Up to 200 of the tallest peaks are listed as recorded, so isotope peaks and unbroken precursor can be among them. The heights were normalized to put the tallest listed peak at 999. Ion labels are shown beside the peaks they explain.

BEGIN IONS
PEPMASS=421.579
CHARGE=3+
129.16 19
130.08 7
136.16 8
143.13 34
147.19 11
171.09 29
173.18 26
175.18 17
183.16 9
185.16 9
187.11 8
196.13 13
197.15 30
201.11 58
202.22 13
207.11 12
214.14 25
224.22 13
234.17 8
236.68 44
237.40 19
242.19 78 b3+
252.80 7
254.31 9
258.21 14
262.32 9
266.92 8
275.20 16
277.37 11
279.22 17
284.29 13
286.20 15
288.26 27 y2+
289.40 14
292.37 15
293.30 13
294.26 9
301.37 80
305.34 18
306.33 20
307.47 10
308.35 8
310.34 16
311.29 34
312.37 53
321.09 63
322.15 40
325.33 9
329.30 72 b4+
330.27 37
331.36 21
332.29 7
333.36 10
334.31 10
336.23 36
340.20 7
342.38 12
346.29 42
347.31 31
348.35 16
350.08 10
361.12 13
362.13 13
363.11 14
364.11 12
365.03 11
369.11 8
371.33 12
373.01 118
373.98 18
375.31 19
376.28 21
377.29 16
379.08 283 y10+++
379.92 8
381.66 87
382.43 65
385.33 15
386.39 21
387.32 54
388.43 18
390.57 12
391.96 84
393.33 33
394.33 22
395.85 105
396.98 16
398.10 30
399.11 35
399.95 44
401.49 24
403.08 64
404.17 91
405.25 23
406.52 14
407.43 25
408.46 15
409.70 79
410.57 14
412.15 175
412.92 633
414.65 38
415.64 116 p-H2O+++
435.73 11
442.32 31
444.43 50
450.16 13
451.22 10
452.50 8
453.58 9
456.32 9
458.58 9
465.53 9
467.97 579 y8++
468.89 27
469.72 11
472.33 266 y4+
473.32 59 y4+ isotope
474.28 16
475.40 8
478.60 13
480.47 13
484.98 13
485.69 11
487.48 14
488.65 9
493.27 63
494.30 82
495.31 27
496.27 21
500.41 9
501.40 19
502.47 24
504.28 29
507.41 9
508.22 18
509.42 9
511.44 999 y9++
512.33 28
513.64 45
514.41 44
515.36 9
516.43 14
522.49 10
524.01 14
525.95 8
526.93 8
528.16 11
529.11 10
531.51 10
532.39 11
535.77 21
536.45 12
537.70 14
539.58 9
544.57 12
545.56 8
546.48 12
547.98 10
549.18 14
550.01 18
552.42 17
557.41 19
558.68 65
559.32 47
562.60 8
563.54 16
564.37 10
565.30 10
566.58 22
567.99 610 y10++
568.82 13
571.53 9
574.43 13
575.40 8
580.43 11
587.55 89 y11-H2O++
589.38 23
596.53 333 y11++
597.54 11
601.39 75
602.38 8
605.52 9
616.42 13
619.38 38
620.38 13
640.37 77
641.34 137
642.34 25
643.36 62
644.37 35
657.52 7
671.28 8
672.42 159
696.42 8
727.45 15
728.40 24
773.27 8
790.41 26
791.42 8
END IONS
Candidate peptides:
#1 AGLSPLDHALIR: 0.95
PTMs: none; Molecular formula: C56H95N17O16; Theoretical neutral mass: 1261.7143 Da; Intensity explained: 40%; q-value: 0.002; Observed mass: 1261.715 Da; Residues whose order the peaks leave open: P5-H8, A9-L10, I11-R12

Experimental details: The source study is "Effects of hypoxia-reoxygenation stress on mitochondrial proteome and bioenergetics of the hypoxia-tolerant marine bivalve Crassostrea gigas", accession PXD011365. Source species: Magallana gigas. Recorded for this sample: material: gill mitochondria; extract: phosphoprotein-enriched mitochondrial proteins. Proteins were proteolysed with trypsin. The fragment scans are low resolution (about ±0.5 m/z).